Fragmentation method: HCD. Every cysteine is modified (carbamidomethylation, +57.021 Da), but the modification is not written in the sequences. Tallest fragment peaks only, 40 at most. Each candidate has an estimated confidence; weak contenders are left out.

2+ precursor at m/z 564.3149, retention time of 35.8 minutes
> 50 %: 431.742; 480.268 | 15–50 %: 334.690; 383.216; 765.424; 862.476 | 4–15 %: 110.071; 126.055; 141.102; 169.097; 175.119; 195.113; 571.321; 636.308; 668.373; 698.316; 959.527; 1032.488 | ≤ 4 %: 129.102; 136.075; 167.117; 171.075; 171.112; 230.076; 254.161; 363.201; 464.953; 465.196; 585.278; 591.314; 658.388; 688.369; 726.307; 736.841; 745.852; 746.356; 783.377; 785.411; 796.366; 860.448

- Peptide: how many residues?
  It has 11 residues.

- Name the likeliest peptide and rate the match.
  PAPPPPPALDR
How sure: 0.99
Alternative assignments: -

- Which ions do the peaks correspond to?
  175.119 -> y1, 571.321 -> y5, 668.373 -> y6, 334.690 -> y6 2+, 765.424 -> y7, 383.216 -> y7 2+, 862.476 -> y8, 431.742 -> y8 2+, 959.527 -> y9, 480.268 -> y9 2+, 169.097 -> b2, 363.201 -> b4, 141.102 -> a2, 167.117 -> PP-CO internal, 195.113 -> PP internal, 591.314 -> PPPALD internal

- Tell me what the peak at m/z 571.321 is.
  m/z: 571.321 | Ion: y5 | Description: the last 5 residues (PALDR), charge 1+

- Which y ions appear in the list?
  y1, y5, y6, y7, y8 and y9.

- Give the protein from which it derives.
  Zinc finger protein 414 (ZNF414, Q96IQ9), residues 205 to 215.